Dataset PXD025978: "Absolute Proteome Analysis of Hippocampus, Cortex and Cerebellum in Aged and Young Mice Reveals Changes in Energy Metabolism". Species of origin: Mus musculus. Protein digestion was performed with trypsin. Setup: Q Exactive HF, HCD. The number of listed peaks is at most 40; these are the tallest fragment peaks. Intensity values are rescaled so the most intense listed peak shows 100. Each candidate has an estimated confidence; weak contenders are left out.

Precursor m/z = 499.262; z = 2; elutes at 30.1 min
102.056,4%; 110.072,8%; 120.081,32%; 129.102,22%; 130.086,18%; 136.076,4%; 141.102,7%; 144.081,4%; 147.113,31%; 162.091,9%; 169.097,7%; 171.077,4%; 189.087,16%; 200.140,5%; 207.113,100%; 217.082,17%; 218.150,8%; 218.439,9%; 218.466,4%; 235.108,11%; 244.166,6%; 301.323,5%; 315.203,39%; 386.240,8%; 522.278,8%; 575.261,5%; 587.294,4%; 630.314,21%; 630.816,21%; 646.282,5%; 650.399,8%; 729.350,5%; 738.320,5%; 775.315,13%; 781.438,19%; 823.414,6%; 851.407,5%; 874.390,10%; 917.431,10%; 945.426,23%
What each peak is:
y1: 147.113
y5: 650.399
y6: 781.438
b2: 217.082
b5: 575.261
b6: 738.320
b7: 851.407
y1-H2O: 129.102
y1-NH3: 130.086
a2: 189.087
a7: 823.414
E immonium: 102.056
Y immonium: 136.076
Call: SEMARYLK
Reliability: almost certain
Molecular formula: C43H72N12O13S
Monoisotopic mass: 996.5063 Da
Intensity explained: 29%
Cleavages seen: 5 of 7
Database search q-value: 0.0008
Protein: Neurofilament light polypeptide (Nefl, P08551)
Protein positions: 364-371
Protein's organism: Mus musculus
Measured neutral mass: 996.509 Da